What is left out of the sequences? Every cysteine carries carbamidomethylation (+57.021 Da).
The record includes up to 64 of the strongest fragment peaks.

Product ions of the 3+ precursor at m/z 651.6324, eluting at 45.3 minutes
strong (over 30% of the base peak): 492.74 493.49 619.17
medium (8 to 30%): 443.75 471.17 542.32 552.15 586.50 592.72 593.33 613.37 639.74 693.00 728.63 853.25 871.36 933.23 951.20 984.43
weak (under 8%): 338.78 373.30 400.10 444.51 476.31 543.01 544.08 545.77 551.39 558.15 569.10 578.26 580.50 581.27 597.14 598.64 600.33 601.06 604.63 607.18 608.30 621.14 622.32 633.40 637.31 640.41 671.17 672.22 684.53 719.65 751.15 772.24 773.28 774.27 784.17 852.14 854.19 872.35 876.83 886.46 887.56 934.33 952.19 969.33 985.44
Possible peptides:
1. SDS[+79.9663]QASLTVPLS[+79.9663]PHVVR (prob. 75%)
2. S[+79.9663]DSQASLTVPLS[+79.9663]PHVVR (prob. 25%)
The doubt is over which residue is modified.
Neutral mass: 1951.875 Da
Peak identities for the leading candidate: 373.30 is y3+; 400.10 is b4-H3PO4+; 443.75 is y8-H3PO4++; 471.17 is b5-H3PO4+; 492.74 is y8++; 542.32 is y9++; 552.15 is b5-NH3+; 558.15 is b6-H3PO4+; 569.10 is b5+; 592.72 is y10++; 600.33 is y11-H3PO4++; 619.17 is precursor-H3PO4+++; 693.00 is y12++; 728.63 is y13++; 774.27 is y6+; 853.25 is b8-NH3+; 854.19 is b8-NH3+ iso1; 871.36 is b9-H3PO4+; 872.35 is b9-H3PO4+ iso1; 886.46 is y8-H3PO4+; 933.23 is y16++; 969.33 is b9+; 984.43 is y8+; 985.44 is y8+ iso1

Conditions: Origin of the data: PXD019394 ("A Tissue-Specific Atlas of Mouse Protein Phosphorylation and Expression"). Sampled organism(s): Mus musculus. Sample conditions: run type: fraction series; material: testis; extract: phosphopeptides, SCX-IMAC enrichment; fraction: 4. The proteins were cleaved with trypsin. The measurements used LTQ Orbitrap as the mass spectrometer and CID for fragmentation. Expect fragment mass errors of up to 0.5 m/z.